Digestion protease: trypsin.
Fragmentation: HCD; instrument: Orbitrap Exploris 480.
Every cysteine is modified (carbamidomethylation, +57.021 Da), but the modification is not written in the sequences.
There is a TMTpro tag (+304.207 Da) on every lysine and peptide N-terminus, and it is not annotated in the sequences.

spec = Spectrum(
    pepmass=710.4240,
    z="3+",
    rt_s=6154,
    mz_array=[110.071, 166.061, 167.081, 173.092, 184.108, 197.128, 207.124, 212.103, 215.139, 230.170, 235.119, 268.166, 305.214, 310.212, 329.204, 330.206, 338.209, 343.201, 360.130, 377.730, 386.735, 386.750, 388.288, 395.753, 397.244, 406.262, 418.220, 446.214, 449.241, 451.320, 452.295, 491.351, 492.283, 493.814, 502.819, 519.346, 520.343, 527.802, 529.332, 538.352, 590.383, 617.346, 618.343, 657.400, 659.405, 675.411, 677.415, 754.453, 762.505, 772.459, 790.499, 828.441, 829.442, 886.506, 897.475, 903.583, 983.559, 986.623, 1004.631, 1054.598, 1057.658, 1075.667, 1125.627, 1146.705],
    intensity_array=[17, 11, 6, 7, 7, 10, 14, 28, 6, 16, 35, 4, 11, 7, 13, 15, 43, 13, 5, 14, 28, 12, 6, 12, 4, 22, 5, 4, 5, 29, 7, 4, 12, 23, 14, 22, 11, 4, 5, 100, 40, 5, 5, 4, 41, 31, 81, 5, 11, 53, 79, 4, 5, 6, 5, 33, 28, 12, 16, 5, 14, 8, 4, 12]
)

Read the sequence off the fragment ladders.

For the precursor at m/z 710.4240 in charge state 3+, the neutral mass is 2128.250 Da.

y ions, from the C-terminus, starting at water plus a proton (19.018):
y1 451.320: +432.302 = K(+304.21)
y2 538.352: +87.032 = S
y3 675.411: +137.059 = H
y4 772.459: +97.048 = P
y5 886.506: +114.047 = N
y6 983.559: +97.053 = P
y7 1054.598: +71.039 = A
y8 1125.627: +71.029 = A
From the last y ion to the intact peptide (MH+): 1003.63 = a stretch of undetermined residues

b series | from N-terminus | start H+ (1.007):
b1 406.262: +405.255 = T with the terminal +304.21
b2 519.346: +113.084 = L/I
b3 590.383: +71.037 = A
b4 677.415: +87.032 = S
b5 790.499: +113.084 = L/I
b6 903.583: +113.084 = L/I
b7 1004.631: +101.048 = T
b8 1075.667: +71.036 = A
b9 1146.705: +71.038 = A

The sequence assigned to this spectrum is TIASLLTAAPNPHSK, and its computed mass is 2128.250 Da. The ladders do not distinguish L from I.

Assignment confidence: 0.99
Assignments:
110.071: imm(H)
173.092: int(TA)
184.108: int(PN-28)
197.128: int(LT-18)
207.124: int(PH-28)
212.103: int(PN)
215.139: int(LT)
235.119: int(PH)
305.214: intact tag
329.204: y3-18^2
338.209: y3^2
377.730: y4-18^2
386.735: y4^2
406.262: b1
446.214: int(PNPH)
451.320: y1
491.351: a2
492.283: y6^2
519.346: b2
520.343: y2-18
527.802: y7^2
538.352: y2
590.383: b3
657.400: y3-18
659.405: b4-18
675.411: y3
677.415: b4
754.453: y4-18
762.505: a5
772.459: y4
790.499: b5
886.506: y5
903.583: b6
983.559: y6
986.623: b7-18
1004.631: b7
1054.598: y7
1057.658: b8-18
1075.667: b8
1125.627: y8
1146.705: b9